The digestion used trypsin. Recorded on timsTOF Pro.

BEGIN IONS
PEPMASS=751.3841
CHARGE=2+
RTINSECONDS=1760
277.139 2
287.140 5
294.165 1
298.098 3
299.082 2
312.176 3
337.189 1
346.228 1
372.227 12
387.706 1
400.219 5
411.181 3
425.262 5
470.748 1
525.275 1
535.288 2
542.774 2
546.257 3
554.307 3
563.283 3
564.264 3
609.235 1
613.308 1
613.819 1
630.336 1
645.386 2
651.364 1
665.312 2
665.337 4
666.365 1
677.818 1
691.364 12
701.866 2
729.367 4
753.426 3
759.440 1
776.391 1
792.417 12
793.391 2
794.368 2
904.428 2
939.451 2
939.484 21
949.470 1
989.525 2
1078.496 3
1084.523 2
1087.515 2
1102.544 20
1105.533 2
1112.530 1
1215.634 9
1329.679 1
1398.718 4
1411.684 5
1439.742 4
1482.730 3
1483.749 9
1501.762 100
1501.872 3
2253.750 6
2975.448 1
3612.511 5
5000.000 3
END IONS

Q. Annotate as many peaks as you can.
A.
mz,ion
287.140,b3
294.165,y2-H2O
312.176,y2
372.227,a4
387.706,y6-H2O²⁺
400.219,b4
425.262,y3
525.275,IYFT internal
535.288,a5
542.774,y8-H2O²⁺
546.257,b5-NH3
554.307,y4
563.283,b5
665.337,y10²⁺
691.364,y5
792.417,y6
793.391,b7-H2O
794.368,b7-NH3
939.484,y7
1084.523,y8-H2O
1102.544,y8
1215.634,y9
1329.679,y10
1501.762,parent

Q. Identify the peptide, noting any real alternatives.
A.
- TANIYFTHELHR, confident

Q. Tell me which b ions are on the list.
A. b3, b4 and b5.

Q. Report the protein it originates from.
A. Retinol dehydrogenase 12 (IZO911_LOCUS27829, A0A814VCZ1, Adineta steineri), residues 255 to 266 (shared; other genes: 1).